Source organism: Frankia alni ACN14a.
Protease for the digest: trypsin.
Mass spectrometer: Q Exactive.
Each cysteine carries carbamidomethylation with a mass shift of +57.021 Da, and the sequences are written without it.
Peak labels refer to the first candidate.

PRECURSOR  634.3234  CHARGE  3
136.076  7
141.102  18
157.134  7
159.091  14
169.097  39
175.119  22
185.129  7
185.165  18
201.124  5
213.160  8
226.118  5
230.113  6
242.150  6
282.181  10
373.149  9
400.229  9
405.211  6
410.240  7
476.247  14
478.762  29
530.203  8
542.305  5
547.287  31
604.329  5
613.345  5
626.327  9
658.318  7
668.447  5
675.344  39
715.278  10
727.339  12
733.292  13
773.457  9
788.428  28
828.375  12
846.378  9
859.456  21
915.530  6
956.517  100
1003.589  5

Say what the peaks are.
PA-CO internal 141.10; AI-CO internal 157.13; W immonium 159.09; PA internal 169.10; y1 175.12; AI internal 185.13; LV-CO internal 185.17; LV internal 213.16; b2 230.11; IQ internal 242.15; PAI internal 282.18; WAD internal 373.15; y3 405.21; PAIQ internal 410.24; y4 476.25; y9++ 478.76; b4-NH3 530.20; y5 547.29; y6-NH3 658.32; y6 675.34; b6-H2O 715.28; b6 733.29; y7 788.43; b7-H2O 828.38; b7 846.38; y8 859.46; y9 956.52

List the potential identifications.
1. QTMWADLVPAIQAATER [99%]